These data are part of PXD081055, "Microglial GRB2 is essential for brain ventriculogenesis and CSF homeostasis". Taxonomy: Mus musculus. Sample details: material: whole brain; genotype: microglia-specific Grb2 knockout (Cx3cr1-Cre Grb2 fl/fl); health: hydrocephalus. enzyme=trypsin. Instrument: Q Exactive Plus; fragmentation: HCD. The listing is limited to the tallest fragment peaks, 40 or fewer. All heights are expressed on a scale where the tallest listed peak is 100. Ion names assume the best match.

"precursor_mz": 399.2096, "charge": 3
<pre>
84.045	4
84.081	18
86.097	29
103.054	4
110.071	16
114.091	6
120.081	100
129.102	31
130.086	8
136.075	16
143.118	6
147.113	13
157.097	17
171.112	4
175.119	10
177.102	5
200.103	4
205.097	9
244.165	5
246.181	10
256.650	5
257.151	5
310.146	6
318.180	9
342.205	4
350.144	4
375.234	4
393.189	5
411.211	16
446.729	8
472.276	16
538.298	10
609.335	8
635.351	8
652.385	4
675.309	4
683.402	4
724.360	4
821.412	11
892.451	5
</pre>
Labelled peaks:
  147.11 y1
  246.18 y2
  472.28 y4
  609.34 y5
  724.36 y6
  821.41 y7
  411.21 y7(2+)
  892.45 y8
  446.73 y8(2+)
  205.10 b2
  129.10 y1-H2O
  130.09 y1-NH3
  177.10 a2
  143.12 int VA-CO
  157.10 int GV
  171.11 int VA
  350.14 int PDH
  675.31 int PDHPEV
  84.05 Imm-E-H2O
  84.08 Imm-K-NH3
  110.07 Imm-H
  120.08 Imm-F
Match: FGVAPDHPEVK
Match confidence: very high
PTMs: none; Calculated monoisotopic mass: 1194.6033 Da; Precursor mass error: +3.0 ppm; Bonds covered: 8 of 10; Protein: NADPH:adrenodoxin oxidoreductase, mitochondrial (Fdxr, Q61578); Neutral mass: 1194.607 Da; Order not fixed by the main ion series: F1-G2, P8-E9